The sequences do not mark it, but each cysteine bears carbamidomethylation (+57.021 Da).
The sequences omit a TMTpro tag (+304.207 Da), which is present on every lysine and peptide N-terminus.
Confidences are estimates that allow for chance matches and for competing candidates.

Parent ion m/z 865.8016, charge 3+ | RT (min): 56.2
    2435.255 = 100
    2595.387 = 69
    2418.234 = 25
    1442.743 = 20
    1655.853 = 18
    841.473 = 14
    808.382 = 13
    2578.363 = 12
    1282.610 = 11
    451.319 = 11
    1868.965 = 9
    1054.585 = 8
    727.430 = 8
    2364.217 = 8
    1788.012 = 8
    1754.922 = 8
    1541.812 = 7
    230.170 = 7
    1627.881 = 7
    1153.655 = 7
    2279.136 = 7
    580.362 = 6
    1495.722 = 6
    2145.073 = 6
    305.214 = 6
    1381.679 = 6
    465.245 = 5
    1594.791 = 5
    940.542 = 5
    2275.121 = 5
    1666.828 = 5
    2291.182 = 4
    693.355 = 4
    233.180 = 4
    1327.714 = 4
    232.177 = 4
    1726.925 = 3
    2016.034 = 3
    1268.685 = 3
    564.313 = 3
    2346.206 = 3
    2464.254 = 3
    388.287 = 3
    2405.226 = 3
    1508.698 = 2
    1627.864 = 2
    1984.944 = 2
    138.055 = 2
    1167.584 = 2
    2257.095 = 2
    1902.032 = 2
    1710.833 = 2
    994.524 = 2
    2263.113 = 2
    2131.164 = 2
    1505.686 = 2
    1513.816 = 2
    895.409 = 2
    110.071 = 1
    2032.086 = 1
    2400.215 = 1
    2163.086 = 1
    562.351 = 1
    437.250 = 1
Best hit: CVEDSKDVNVNFEK
Confidence: near certain
Modified residues: only the fixed ones
Molecular formula: C94[13C]21H186N22[15N]6O36S
Monoisotopic mass: 2594.3832 Da
Precursor error: -0.1 ppm
Bond coverage: 13 of 13
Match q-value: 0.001
Observed mass: 2594.383 Da
Specificity: one end was not made by the enzyme
Stretches of unproven order: none
Fragment assignments: y1 at 451.319, y2 at 580.362, y3 at 727.430, y4 at 841.473, y5 at 940.542, y6 at 1054.585, y7 at 1153.655, y8 at 1268.685, y10 at 1788.012, y12 at 2032.086, y13 at 2131.164, b1 at 465.245, b2 at 564.313, b3 at 693.355, b4 at 808.382, b5 at 895.409, b6 at 1327.714, b7 at 1442.743, b8 at 1541.812, b9 at 1655.853, b10 at 1754.922, b11 at 1868.965, b12 at 2016.034, b13 at 2145.073, y2-H2O at 562.351, a1 at 437.250, a8 at 1513.816, a9 at 1627.864, a10 at 1726.925, precursor at 2595.387, intact tag at 305.214

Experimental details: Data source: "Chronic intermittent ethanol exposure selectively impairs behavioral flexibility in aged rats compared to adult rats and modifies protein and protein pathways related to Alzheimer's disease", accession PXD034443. Sample source (organism): Rattus norvegicus. Sample details: material: hippocampus; time: aged (70 weeks old at start); tmt mix: ethanol gavage and water gavage rats; fraction: 23. Digested with trypsin. Acquisition instrument: Q Exactive HF.